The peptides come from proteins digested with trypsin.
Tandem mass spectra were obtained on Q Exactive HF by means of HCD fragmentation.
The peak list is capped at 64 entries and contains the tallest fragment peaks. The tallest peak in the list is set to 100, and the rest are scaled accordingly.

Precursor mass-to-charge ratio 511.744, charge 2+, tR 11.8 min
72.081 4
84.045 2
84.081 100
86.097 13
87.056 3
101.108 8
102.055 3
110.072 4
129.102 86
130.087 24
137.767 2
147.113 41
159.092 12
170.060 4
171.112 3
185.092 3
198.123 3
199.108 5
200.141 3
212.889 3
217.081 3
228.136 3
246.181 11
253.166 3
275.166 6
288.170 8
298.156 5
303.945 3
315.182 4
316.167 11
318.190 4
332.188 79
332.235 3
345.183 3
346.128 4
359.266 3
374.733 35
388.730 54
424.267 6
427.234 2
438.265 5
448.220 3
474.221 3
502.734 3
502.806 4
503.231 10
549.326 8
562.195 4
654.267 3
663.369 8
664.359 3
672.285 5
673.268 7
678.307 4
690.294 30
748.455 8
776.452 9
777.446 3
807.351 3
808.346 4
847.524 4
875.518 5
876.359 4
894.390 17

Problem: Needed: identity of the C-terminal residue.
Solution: Lysine, written K.

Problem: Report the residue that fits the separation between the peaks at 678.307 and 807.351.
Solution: The spacing comes out at 129.044. That corresponds to glutamate (E), residue mass 129.043.

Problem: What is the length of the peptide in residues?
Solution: A total of 8 residues.

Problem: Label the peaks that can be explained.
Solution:
147.113: y1+
448.220: y3+
678.307: y5+
807.351: y6+
894.390: y7+
345.183: b3+
474.221: b4+
690.294: b6+
876.359: b7+
129.102: y1-H2O+
130.087: y1-NH3+
315.182: y2-H2O+
316.167: y2-NH3+
198.123: b2-H2O+
199.108: b2-NH3+
672.285: b6-H2O+
673.268: b6-NH3+
101.108: a1+
502.734: precursor-H2O++
503.231: precursor-NH3++
346.128: int(SEE)
84.045: imm. E-H2O
84.081: imm. K-NH3
102.055: imm. E
159.092: imm. W

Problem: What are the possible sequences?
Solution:
* KSEETDWK (firm, 99%)
Apparently also in the isolation window: LRAAHNLVK [z=2] - y2+ 246.181, y3+ 359.266, b5+ 549.326, b6+ 663.369, b7+ 776.452, b8+ 875.518